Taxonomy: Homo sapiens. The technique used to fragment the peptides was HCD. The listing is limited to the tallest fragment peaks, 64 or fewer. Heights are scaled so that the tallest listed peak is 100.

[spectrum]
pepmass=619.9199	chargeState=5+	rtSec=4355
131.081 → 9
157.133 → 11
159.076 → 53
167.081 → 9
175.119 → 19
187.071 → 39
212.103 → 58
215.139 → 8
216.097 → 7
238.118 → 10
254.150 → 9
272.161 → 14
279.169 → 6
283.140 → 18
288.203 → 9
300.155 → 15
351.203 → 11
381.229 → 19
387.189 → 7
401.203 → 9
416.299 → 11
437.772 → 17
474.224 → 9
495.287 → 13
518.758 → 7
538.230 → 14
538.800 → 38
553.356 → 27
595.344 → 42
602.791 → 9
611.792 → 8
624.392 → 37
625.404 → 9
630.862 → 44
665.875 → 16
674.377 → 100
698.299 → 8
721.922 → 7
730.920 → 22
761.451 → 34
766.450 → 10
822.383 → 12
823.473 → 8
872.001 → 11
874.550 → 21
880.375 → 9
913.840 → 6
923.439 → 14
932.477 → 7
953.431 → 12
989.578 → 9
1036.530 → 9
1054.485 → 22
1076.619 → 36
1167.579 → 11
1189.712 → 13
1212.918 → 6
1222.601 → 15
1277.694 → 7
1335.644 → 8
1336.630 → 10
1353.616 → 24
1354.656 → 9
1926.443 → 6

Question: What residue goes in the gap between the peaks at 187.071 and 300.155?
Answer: The two peaks differ by 113.084; this matches leucine or isoleucine (L/I), residue mass 113.084.

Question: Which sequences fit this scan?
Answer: DALTNAVAHVDDMPNALSALSDLHAHKLR (firm, 99%)

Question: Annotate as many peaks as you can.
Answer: y1 +R = 175.119 | y2 +L = 288.203 | y3 +K = 416.299 | y4 +H = 553.356 | y5 +A = 624.392 | y6 +H = 761.451 | y6++ = 381.229 | y7++ +L = 437.772 | y8++ +D = 495.287 | y9++ +S = 538.800 | y10++ +L = 595.344 | y11++ +A = 630.862 | y12++ +S = 674.377 | y13++ +L = 730.920 | b2 +DA = 187.071 | b3 +L = 300.155 | b4 +T = 401.203 | b12++ = 611.792 | b13 +M = 1353.616 | y13-H2O++ = 721.922 | b12-H2O++ = 602.791 | a2 = 159.076 | a3 = 272.161 | int. PN = 212.103 | int. LT = 215.139 | int. TN = 216.097 | int. PNA = 283.140 | int. ALSD = 387.189

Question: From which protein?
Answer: Hemoglobin subunit alpha (HBA1, P69905), residues 65 to 93.

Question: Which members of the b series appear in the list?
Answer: b2, b3, b4, b12 and b13.

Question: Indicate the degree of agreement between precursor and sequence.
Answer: Since the calculated m/z is 619.9196, the error works out to +0.4 ppm.

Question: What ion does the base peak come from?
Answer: Peak at m/z 674.377, assigned y12++: the last 12 residues (SALSDLHAHKLR), charge 2+.